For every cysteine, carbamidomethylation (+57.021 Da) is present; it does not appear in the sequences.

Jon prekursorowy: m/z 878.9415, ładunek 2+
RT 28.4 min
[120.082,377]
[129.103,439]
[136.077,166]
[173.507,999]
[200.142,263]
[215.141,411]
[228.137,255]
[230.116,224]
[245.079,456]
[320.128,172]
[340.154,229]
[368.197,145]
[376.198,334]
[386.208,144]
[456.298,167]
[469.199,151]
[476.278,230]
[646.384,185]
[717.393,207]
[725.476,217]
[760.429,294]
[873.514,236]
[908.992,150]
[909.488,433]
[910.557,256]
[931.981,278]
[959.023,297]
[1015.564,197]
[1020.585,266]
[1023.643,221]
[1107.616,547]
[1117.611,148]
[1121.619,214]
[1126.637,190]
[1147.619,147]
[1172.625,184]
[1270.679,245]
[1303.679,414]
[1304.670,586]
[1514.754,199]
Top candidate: EIDEYSFLNGITDLK
Probability: 0.99
Could also be: none found
Formula: C79H121N17O28
Precursor mass error: +6.7 ppm
Matched intensity: 37%
Protein: Inactive diphosphatase DCS2 (DCS2, Q12123)
Residues: 71-85
Protein's organism: Saccharomyces cerevisiae
Precursor neutral mass: 1755.868 Da
Residues whose order the peaks leave open: E1-I2, D3-E4, G10-I11, T12-K15
Marked peaks:
y4 476.278
y6 646.384
y7 760.429
y8 873.514
y9 1020.585
y10 1107.616
y11 1270.679
y13 1514.754
y1-H2O 129.103
b3-H2O 340.154
b4-H2O 469.199
a2 215.141
internal-NGIT 386.208
imm F 120.082
imm Y 136.077
Another precursor seems to contribute: AVGNIVTGNDLQTQVVINAGVLPALR (3+, m/z 878.17): b3 228.137, y4 456.298, y7 725.476, y9 910.557, y10 1023.643

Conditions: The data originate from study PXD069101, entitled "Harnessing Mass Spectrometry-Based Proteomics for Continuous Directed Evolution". The biological material was derived from Saccharomyces cerevisiae. Yeast OrthoRep populations carrying the Arabidopsis methionine synthases AtMS1 or AtMS2 were continuously evolved under rising selenomethionine in methionine-free medium. Label-free untargeted proteomics compared evolved with unevolved (starter) populations of each enzyme to assess target enzyme abundance and host methionine metabolic adaptation. The protein sample was treated with trypsin for digestion. Tandem mass spectra were obtained by HCD.